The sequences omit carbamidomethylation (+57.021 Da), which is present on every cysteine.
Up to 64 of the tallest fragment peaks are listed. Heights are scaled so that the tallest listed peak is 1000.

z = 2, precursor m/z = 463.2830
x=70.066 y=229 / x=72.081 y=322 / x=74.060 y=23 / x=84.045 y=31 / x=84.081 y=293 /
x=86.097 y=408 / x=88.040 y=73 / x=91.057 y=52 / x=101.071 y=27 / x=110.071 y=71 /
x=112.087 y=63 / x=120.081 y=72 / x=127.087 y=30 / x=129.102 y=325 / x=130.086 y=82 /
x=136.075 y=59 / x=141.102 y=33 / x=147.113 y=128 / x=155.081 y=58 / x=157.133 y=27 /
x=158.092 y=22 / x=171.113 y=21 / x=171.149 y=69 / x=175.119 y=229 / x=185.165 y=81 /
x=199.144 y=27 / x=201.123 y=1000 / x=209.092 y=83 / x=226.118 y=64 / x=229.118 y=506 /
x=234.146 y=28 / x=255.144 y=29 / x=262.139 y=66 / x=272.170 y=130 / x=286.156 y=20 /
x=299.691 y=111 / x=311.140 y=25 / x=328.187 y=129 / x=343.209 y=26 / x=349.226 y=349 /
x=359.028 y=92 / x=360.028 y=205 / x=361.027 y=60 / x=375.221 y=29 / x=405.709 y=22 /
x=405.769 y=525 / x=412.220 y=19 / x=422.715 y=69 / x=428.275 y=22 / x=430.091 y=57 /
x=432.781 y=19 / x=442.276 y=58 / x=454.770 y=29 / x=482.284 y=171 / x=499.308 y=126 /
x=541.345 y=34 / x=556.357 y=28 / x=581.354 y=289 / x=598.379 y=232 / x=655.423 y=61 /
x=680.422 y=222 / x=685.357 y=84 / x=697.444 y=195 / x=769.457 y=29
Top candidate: DIVVARPR (99%)
Modifications: none
Formula: C40H72N14O11
Intensity explained: 68%
Precursor neutral mass: 924.551 Da
Residues the ladder does not order: none
What each peak is:
- imm P, 70.07
- imm V, 72.08
- imm L/I, 86.10
- a1, 88.04
- imm R-NH3, 112.09
- y1-NH3, 158.09
- int(VA), 171.11
- int(VV-CO), 171.15
- y1, 175.12
- int(VV), 199.14
- a2, 201.12
- b2, 229.12
- y2-NH3, 255.14
- y2, 272.17
- y5^2, 299.69
- b3, 328.19
- y6^2, 349.23
- y7^2, 405.77
- y3, 428.28
- parent-NH3^2, 454.77
- y4-NH3, 482.28
- y4, 499.31
- y5-NH3, 581.35
- y5, 598.38
- y6-NH3, 680.42
- y6, 697.44

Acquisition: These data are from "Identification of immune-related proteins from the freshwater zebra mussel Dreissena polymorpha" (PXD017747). The sample is from Dreissena polymorpha. The proteins had been digested by trypsin. The mass spectrometer was Q Exactive HF.